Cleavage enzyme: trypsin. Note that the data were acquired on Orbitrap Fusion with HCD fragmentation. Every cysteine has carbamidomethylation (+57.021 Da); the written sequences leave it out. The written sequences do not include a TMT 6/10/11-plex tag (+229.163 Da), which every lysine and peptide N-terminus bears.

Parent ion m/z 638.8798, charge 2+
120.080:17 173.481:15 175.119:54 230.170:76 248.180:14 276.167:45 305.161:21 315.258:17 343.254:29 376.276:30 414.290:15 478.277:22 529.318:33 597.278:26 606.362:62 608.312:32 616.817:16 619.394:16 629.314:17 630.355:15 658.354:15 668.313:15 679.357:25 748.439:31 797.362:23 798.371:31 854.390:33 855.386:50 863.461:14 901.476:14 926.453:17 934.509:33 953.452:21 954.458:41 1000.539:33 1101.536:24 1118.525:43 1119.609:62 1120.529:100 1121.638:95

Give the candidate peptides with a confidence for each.
LADETAAK
Estimated probability: 99%
Competing matches: none

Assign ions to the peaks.
230.170,tag ion
934.509,y7
529.318,b3
748.439,y5
376.276,y1
343.254,b1
315.258,a1
619.394,y4
630.355,parent-NH3^2
658.354,b4
414.290,b2
901.476,b7
863.461,y6

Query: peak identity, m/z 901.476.
At m/z 901.476 the ion is b7, which denotes the first 7 residues (LADETAA), charge 1+.

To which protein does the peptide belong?
Kinesin motor domain-containing protein (CHLRE_16g660900v5, A0A2K3CTI1), residues 643 to 650.